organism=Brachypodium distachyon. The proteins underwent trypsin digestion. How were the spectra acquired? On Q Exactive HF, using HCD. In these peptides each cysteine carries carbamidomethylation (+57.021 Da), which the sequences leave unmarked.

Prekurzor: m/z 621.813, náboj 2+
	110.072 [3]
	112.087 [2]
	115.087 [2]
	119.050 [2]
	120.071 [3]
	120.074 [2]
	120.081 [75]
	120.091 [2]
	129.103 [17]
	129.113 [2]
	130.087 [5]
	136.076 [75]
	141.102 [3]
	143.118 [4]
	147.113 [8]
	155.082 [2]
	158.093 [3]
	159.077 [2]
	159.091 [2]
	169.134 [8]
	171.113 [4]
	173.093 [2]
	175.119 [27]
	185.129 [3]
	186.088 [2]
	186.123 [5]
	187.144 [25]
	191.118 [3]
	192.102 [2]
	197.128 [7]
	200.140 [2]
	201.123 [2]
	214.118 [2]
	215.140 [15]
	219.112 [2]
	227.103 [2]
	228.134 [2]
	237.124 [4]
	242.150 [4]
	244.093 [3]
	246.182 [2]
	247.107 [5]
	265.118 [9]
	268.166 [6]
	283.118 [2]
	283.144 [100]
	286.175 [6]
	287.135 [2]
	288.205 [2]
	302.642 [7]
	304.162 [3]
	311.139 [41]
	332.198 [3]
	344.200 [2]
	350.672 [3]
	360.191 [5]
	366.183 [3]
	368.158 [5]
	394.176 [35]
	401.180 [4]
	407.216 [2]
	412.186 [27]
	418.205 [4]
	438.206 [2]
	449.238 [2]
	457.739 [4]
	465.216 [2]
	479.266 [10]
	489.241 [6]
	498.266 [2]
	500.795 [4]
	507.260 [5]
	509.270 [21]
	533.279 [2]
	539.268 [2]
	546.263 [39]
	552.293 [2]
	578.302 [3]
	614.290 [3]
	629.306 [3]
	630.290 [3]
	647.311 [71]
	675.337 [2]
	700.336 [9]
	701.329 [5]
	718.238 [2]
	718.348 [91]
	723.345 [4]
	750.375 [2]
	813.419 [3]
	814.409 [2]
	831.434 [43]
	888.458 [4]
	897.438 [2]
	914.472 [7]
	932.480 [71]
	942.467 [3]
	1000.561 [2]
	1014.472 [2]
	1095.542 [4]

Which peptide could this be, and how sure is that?
FYTLATGANER (0.99)

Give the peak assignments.
175.119: y1
304.162: y2
418.205: y3
489.241: y4
546.263: y5
647.311: y6
718.348: y7
831.434: y8
932.480: y9
1095.542: y10
311.139: b2
412.186: b3
158.093: y1-NH3
287.135: y2-NH3
401.180: y3-NH3
629.306: y6-H2O
630.290: y6-NH3
700.336: y7-H2O
350.672: y7-H2O²⁺
813.419: y8-H2O
814.409: y8-NH3
407.216: y8-H2O²⁺
914.472: y9-H2O
457.739: y9-H2O²⁺
539.268: y10-H2O²⁺
394.176: b3-H2O
507.260: b4-H2O
578.302: b5-H2O
283.144: a2
155.082: internal AT-H2O
159.077: internal TG
173.093: internal AT
185.129: internal LA
186.088: internal AN
187.144: internal TL-CO
197.128: internal TL-H2O
215.140: internal TL
237.124: internal YT-CO
244.093: internal NE
247.107: internal YT-H2O
265.118: internal YT
268.166: internal TLA-H2O
286.175: internal TLA
449.238: internal YTLA
112.087: imm. R-NH3
120.081: imm. F
129.113: imm. R
136.076: imm. Y

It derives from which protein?
PsbP C-terminal domain-containing protein (LOC100840391, A0A0Q3SFS4), residues 262 to 272.